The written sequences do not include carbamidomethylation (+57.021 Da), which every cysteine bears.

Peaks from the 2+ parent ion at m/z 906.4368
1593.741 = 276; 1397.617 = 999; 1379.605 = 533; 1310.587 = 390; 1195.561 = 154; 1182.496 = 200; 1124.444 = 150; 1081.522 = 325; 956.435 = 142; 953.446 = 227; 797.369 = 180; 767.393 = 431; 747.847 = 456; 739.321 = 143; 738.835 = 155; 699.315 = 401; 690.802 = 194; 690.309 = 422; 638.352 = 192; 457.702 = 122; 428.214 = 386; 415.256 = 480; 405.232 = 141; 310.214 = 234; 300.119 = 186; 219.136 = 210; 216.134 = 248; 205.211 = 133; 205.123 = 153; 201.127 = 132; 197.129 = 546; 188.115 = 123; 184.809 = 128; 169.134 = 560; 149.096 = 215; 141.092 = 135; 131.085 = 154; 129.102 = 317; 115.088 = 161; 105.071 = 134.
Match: KSPDPIEGEQNDSPVLS
Confidence: 99%
Modifications: none
Elemental formula: C76H122N20O31
Calculated mass: 1810.8585 Da
Backbone bonds with an ion: 10 of 16
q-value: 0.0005
Protein: PUP1 protein homolog (YIL077C, P40508)
Protein positions: 229-245
Identified fragments: {"int. PV-CO": 169.13, "int. PV": 197.13, "b2+": 216.13, "y2+": 219.14, "int. SPD": 300.12, "int. PVL": 310.21, "y4+": 415.26, "b4+": 428.21, "b6+": 638.35, "b13-H2O++": 690.31, "b13-NH3++": 690.80, "b13++": 699.32, "b14-H2O++": 738.84, "b14-NH3++": 739.32, "b14++": 747.85, "b7+": 767.39, "b15++": 797.37, "b10+": 1081.52, "b11+": 1195.56, "b12+": 1310.59, "b13-H2O+": 1379.61, "b13+": 1397.62, "b15+": 1593.74}

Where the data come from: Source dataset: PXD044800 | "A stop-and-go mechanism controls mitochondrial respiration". Species sampled: Saccharomyces cerevisiae. The sample: material: mitochondria. Proteins were cut into peptides with trypsin. Instrument: Orbitrap Exploris 480.